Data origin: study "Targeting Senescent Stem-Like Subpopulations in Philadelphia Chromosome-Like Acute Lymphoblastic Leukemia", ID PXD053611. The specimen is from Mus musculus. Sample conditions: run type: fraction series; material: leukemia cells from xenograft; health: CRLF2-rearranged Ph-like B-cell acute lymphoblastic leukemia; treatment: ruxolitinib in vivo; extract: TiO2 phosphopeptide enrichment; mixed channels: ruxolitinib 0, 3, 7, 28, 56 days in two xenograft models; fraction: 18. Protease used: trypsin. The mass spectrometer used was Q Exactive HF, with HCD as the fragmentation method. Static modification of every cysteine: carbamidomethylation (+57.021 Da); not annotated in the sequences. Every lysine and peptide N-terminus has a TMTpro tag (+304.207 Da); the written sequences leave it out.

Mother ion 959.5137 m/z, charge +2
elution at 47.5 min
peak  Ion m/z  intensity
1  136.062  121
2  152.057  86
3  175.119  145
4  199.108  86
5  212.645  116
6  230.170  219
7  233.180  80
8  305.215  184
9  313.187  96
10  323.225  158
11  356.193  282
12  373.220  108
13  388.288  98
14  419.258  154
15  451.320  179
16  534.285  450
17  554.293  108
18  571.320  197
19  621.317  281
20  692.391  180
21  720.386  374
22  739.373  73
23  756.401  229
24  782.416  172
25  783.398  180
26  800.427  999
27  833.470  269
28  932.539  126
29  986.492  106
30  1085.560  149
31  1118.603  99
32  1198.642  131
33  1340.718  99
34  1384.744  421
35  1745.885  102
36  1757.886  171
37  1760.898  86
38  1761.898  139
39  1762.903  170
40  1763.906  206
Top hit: NDSVIVADQTPTPTR
Chance of being right: 99%
Mods: only the fixed ones
Molecular formula: C75[13C]7H137N21[15N]2O29
Error: +0.0 ppm
Explained intensity: 68%
Cleavages seen: 10 of 14
Precursor neutral mass: 1917.013 Da
Residues whose order the peaks leave open: A7-D8, Q9-T10, P11-T12, P13-T14
Fragment annotation:
* 175.119 = y1
* 199.108 = TP internal
* 305.215 = intact tag
* 356.193 = y3-NH3
* 373.220 = y3
* 419.258 = b1
* 534.285 = b2
* 554.293 = y5-NH3
* 571.320 = y5
* 621.317 = b3
* 692.391 = a4
* 720.386 = b4
* 782.416 = y7-H2O
* 783.398 = y7-NH3
* 800.427 = y7
* 833.470 = b5
* 932.539 = b6
* 986.492 = y9
* 1085.560 = y10
* 1118.603 = b8
* 1198.642 = y11
* 1384.744 = y13